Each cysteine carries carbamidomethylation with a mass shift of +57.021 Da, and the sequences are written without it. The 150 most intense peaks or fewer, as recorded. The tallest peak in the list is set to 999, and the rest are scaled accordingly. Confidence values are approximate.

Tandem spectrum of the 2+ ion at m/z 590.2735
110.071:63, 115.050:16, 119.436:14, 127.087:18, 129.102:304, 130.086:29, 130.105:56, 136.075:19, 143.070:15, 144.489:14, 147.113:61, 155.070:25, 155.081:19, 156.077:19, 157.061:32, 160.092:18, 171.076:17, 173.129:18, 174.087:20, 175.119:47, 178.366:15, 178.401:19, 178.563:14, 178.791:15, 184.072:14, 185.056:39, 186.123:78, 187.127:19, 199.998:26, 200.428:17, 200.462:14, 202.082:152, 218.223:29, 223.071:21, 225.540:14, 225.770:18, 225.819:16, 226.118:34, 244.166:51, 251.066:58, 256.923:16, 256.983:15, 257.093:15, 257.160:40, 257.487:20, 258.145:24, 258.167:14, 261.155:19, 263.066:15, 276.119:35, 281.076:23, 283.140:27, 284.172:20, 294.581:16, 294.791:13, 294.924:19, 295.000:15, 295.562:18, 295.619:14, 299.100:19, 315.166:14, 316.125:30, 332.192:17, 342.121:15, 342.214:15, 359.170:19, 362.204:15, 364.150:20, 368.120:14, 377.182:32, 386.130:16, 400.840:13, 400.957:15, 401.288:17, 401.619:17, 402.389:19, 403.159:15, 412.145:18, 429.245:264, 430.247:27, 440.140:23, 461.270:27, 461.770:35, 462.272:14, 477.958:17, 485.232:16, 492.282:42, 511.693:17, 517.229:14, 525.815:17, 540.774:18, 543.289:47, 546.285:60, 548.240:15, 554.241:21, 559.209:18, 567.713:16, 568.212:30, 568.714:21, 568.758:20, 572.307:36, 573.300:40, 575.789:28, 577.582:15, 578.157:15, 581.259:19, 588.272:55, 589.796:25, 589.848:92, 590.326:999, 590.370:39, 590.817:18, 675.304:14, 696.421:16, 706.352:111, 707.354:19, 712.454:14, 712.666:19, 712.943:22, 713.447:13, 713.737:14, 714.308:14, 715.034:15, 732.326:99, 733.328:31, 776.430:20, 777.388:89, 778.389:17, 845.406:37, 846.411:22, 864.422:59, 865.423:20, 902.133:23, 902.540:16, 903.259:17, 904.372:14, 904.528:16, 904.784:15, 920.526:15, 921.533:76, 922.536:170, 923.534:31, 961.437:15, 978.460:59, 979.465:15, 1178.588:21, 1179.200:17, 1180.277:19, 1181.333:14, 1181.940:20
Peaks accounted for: 129.102: y1-H2O | 130.086: y1-NH3 | 130.105: y1-H2O iso1 | 136.075: imm. Y | 147.113: y1 | 174.087: a2 | 184.072: b2-H2O | 185.056: b2-NH3 | 202.082: b2 | 257.160: y2-H2O | 258.145: y2-NH3 | 283.140: PGQ internal | 299.100: b3-NH3 | 315.166: y3-NH3 | 316.125: b3 | 332.192: y3 | 386.130: b4-NH3 | 403.159: b4 | 429.245: y4 | 430.247: y4 iso1 | 543.289: y5 | 706.352: y6 | 707.354: y6 iso1 | 777.388: y7 | 778.389: y7 iso1 | 864.422: y8 | 865.423: y8 iso1 | 961.437: y9-NH3 | 978.460: y9 | 979.465: y9 iso1
Best candidate: SNNSAYNPGQK
Confidence: high
Also possible: none close
Monoisotopic mass: 1178.5316 Da
Error: +0.7 ppm
Bonds covered: 8 of 10
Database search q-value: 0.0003
From protein: Predicted NAD-dependent oxidoreductase (A0A0F7SL07)
Location: 91-101
Taxon: Phaffia rhodozyma
Neutral mass: 1178.532 Da

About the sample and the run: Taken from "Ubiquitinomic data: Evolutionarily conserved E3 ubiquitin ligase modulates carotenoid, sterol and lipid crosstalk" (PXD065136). Derived from Phaffia rhodozyma. Sample details: strain: CBS 6938; material: cells; time: 12 h culture; extract: K-ε-GG ubiquitin remnant peptide enrichment. The sample was digested using trypsin. For these measurements the instrument was Q Exactive HF-X and fragmentation was done by HCD.